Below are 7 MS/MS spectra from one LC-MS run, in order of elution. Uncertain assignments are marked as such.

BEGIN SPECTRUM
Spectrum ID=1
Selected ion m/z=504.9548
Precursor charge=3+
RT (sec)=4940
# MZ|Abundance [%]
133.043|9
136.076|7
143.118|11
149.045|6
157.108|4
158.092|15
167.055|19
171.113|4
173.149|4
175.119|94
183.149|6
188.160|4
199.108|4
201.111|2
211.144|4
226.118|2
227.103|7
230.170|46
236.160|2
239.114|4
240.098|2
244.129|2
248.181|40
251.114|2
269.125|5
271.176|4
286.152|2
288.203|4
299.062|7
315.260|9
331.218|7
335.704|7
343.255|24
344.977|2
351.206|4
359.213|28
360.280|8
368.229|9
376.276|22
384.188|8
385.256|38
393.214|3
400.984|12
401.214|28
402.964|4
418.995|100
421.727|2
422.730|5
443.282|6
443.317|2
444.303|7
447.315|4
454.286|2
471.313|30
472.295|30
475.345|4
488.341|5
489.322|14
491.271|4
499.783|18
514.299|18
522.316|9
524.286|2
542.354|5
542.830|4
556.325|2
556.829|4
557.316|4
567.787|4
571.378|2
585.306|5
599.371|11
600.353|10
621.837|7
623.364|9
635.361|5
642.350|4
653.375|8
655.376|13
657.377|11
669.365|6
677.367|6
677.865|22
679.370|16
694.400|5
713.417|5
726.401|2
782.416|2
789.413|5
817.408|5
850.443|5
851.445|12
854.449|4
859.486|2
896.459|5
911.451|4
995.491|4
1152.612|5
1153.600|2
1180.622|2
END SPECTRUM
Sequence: (+229.16)-LQQNERLPER at M+1
Match confidence: 99%
Close rivals: -
Marked peaks:
175.119: y_1
401.214: y_3
201.111: y_3++
514.299: y_4
335.704: y_5++
585.306: y_9++
343.255: b_1
471.313: b_2
599.371: b_3
713.417: b_4
499.783: b_6++
556.325: b_7++
157.108: y_1-H2O
158.092: y_1-NH3
286.152: y_2-H2O
384.188: y_3-NH3
653.375: y_5-NH3
782.416: y_6-NH3
896.459: y_7-NH3
454.286: b_2-NH3
491.271: b_6-NH3++
315.260: a_1
443.317: a_2
571.378: a_3
230.170: cleaved tag
556.829: b_7++ iso1

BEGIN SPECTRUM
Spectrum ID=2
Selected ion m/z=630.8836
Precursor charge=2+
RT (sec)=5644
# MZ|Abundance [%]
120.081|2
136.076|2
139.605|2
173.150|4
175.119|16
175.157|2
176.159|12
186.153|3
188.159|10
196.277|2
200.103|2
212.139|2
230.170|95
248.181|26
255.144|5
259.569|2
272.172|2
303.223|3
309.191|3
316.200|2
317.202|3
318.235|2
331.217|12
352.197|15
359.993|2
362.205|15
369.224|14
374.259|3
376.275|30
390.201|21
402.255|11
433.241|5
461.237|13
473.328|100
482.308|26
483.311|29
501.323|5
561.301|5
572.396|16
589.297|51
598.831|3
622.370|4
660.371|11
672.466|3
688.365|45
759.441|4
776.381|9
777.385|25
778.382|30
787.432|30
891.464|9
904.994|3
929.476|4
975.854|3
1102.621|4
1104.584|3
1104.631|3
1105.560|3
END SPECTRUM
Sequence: (+229.16)-C(+57.02)AQVVPK(+229.16) at M+1
Match confidence: 99%
Close rivals: -
Marked peaks:
376.275: y_1
473.328: y_2
572.396: y_3
390.201: b_1
461.237: b_2
589.297: b_3
688.365: b_4
787.432: b_5
362.205: a_1
433.241: a_2
561.301: a_3
660.371: a_4
759.441: a_5
200.103: internal AQ
230.170: cleaved tag

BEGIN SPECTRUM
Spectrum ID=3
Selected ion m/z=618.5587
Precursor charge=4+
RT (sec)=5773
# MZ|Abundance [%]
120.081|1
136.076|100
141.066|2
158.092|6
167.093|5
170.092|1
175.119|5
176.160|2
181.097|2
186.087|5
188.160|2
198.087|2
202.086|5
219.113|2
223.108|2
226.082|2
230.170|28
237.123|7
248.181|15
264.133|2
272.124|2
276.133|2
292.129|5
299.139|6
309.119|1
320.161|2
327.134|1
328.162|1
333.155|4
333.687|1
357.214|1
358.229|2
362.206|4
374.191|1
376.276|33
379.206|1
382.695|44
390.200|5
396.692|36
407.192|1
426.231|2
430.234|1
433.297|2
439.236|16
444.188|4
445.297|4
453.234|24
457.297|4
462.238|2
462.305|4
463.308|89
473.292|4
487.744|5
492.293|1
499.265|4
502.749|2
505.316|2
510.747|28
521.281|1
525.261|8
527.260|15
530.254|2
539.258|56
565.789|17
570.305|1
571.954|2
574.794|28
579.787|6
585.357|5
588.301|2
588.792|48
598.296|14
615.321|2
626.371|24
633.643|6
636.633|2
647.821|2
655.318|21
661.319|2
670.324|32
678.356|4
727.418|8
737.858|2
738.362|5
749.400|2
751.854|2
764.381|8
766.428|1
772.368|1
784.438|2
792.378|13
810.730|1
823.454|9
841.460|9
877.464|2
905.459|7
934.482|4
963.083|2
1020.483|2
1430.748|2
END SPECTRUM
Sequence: (+229.16)-C(+57.02)HAGHLN(+0.98)GVYYQGGTYSK(+229.16)
Match confidence: 99%
Close rivals: -
Marked peaks:
376.276: y_1
463.308: y_2
626.371: y_3
727.418: y_4
784.438: y_5
841.460: y_6
390.200: b_1
527.260: b_2
264.133: b_2++
598.296: b_3
655.318: b_4
328.162: b_4++
792.378: b_5
396.692: b_5++
905.459: b_6
453.234: b_6++
1020.483: b_7
510.747: b_7++
539.258: b_8++
588.792: b_9++
670.324: b_10++
751.854: b_11++
445.297: y_2-H2O
766.428: y_5-H2O
823.454: y_6-H2O
530.254: b_8-H2O++
579.787: b_9-H2O++
661.319: b_10-H2O++
362.206: a_1
499.265: a_2
570.305: a_3
764.381: a_5
877.464: a_6
158.092: internal QG-CO
186.087: internal QG
272.124: internal N(+0.98)GV
292.129: internal YQ
299.139: internal YY-CO
320.161: internal GVY
327.134: internal YY
379.206: internal AGHL
136.076: imm(Y)
230.170: cleaved tag

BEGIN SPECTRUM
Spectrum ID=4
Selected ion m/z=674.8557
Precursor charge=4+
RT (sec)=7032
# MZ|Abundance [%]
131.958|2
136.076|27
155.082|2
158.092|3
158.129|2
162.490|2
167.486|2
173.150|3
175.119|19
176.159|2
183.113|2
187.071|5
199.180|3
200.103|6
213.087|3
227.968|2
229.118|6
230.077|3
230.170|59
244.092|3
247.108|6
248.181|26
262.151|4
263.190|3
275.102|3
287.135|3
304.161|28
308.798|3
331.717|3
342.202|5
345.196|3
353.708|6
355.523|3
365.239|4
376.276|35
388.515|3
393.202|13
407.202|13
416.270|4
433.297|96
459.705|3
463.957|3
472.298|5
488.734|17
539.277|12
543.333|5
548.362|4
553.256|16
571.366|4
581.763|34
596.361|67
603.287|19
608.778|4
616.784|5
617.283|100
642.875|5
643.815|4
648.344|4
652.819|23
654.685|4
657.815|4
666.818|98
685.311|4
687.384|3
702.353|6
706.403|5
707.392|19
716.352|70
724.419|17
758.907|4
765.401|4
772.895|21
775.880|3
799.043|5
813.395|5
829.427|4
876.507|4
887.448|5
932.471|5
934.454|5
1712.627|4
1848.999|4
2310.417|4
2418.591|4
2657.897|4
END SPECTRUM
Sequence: (+229.16)-DGHHHYEGAVVILDAGAQYGK(+229.16) at M+1
Match confidence: 99%
Close rivals: -
Marked peaks:
376.276: y_1
433.297: y_2
596.361: y_3
724.419: y_4
765.401: y_19+++
345.196: b_1
539.277: b_3
813.395: b_5
407.202: b_5++
488.734: b_6++
553.256: b_7++
581.763: b_8++
617.283: b_9++
666.818: b_10++
716.352: b_11++
772.895: b_12++
416.270: y_2-NH3
707.392: y_4-NH3
657.815: b_10-H2O++
187.071: internal EG
200.103: internal AQ
229.118: internal LD
244.092: internal DAG
342.202: internal ILD
136.076: imm(Y)
230.170: cleaved tag

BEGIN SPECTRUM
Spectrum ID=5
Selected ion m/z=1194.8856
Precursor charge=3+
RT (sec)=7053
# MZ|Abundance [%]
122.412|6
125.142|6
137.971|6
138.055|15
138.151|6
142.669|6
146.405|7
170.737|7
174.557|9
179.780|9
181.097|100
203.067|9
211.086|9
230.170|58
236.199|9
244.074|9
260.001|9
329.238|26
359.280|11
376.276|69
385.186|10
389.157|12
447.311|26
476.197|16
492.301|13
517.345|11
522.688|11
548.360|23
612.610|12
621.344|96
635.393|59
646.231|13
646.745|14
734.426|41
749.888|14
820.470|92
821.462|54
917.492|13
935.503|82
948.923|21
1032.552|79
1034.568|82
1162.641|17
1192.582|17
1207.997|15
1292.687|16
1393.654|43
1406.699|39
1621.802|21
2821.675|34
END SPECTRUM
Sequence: (+229.16)-VYELSNVQEDSQPM(+15.99)C(+57.02)YSNC(+57.02)PDGQSTAK(+229.16) at M+1
Match confidence: 80%
Close rivals: (+229.16)-VYELSNVQEDSQP(+15.99)MC(+57.02)YSNC(+57.02)PDGQSTAK(+229.16) at M+1, 15%
The doubt is over which residue is modified.
Marked peaks for the leading candidate:
376.276: y_1
447.311: y_2
548.360: y_3
635.393: y_4
820.470: y_6
1032.552: y_8
1192.582: y_9
1393.654: y_11
329.238: b_1
492.301: b_2
621.344: b_3
734.426: b_4
821.462: b_5
935.503: b_6
1034.568: b_7
1162.641: b_8
1406.699: b_10
1621.802: b_12
917.492: b_6-H2O
203.067: internal DS
230.170: cleaved tag

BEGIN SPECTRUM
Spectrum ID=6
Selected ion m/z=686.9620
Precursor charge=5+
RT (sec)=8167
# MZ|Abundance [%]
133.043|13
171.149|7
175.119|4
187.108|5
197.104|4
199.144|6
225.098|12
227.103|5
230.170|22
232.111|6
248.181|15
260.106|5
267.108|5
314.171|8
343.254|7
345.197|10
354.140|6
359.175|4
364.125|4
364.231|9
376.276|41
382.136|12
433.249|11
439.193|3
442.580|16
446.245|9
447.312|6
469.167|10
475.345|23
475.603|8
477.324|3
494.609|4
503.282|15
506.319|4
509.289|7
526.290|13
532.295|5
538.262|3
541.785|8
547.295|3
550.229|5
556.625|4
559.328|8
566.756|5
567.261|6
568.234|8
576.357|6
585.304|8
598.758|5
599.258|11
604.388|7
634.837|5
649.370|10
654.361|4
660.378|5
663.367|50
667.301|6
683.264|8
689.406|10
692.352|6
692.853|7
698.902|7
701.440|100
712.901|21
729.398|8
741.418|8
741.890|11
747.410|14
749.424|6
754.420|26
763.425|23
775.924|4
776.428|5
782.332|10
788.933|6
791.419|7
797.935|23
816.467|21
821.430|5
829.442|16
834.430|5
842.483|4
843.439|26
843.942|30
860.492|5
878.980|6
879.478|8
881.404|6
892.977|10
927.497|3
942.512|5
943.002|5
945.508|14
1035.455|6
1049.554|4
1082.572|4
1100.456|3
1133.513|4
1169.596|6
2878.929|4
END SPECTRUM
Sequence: (+229.16)-DTLM(+15.99)ISRTPEVTC(+57.02)VVVDVSHEDPEVK(+229.16) at M+1
Match confidence: 90%
Close rivals: (+229.16)-DTLMISRTP(+15.99)EVTC(+57.02)VVVDVSHEDPEVK(+229.16) at M+1, 5%
The doubt is over which residue is modified.
Marked peaks for the leading candidate:
376.276: y_1
475.345: y_2
604.388: y_3
701.440: y_4
816.467: y_5
945.508: y_6
1082.572: y_7
541.785: y_7++
1169.596: y_8
585.304: y_8++
634.837: y_9++
692.352: y_10++
741.890: y_11++
791.419: y_12++
345.197: b_1
446.245: b_2
559.328: b_3
927.497: y_6-H2O
842.483: b_6-CH4SO
314.171: internal VVD
354.140: internal SHE
359.175: internal C(+57.02)VV
364.125: internal HED-H2O
382.136: internal HED
439.193: internal DVSH
469.167: internal SHED
133.043: imm(C(cam))
230.170: cleaved tag
692.853: y_10++ iso1

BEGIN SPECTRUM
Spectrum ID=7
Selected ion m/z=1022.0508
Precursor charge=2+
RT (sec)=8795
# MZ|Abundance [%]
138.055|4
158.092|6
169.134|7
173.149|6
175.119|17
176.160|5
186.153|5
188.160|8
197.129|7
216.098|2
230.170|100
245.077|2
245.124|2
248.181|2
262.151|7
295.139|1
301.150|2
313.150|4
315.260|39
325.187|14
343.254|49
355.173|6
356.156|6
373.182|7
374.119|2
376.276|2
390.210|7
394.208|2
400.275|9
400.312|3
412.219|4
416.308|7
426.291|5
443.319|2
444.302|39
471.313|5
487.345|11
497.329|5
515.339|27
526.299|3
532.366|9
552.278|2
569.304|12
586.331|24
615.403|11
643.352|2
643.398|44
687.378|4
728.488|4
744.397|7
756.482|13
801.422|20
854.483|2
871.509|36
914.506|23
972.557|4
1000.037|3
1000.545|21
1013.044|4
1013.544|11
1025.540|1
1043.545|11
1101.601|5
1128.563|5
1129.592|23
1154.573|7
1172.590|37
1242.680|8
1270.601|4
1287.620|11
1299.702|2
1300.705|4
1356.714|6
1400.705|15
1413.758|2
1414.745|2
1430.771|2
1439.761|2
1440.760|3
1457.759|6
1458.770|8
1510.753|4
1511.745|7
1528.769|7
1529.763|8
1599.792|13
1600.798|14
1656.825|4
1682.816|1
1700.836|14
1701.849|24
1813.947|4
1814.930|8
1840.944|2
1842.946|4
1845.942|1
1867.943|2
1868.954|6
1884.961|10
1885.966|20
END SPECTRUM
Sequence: (+229.16)-LTAQLDEELGGTPVQSR
Match confidence: 99%
Close rivals: -
Marked peaks:
175.119: y_1
262.151: y_2
390.210: y_3
586.331: y_5
687.378: y_6
744.397: y_7
801.422: y_8
914.506: y_9
1043.545: y_10
1172.590: y_11
1287.620: y_12
1400.705: y_13
1528.769: y_14
1599.792: y_15
1700.836: y_16
343.254: b_1
444.302: b_2
515.339: b_3
643.398: b_4
756.482: b_5
871.509: b_6
1000.545: b_7
1129.592: b_8
1242.680: b_9
1299.702: b_10
1356.714: b_11
1457.759: b_12
158.092: y_1-NH3
245.124: y_2-NH3
373.182: y_3-NH3
569.304: y_5-NH3
1025.540: y_10-H2O
1154.573: y_11-H2O
1270.601: y_12-NH3
1510.753: y_14-H2O
1511.745: y_14-NH3
426.291: b_2-H2O
497.329: b_3-H2O
854.483: b_6-NH3
1439.761: b_12-H2O
315.260: a_1
416.308: a_2
487.345: a_3
615.403: a_4
728.488: a_5
972.557: a_7
1101.601: a_8
1013.044: prec-H2O++
1013.544: prec-NH3++
169.134: internal PV-CO
197.129: internal PV
216.098: internal QS
245.077: internal DE
301.150: internal TAQ
313.150: internal GGTP
325.187: internal PVQ
374.119: internal DEE
412.219: internal PVQS
230.170: cleaved tag
1458.770: b_12 iso1
1529.763: y_14 iso1
1600.798: y_15 iso1
1701.849: y_16 iso1

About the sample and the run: Biological source: Homo sapiens. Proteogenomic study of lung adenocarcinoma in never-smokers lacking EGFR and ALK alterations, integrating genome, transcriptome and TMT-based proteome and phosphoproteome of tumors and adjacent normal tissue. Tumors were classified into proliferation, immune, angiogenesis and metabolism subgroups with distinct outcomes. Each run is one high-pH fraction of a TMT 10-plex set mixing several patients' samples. The digestion used trypsin. Setup: Q Exactive, HCD.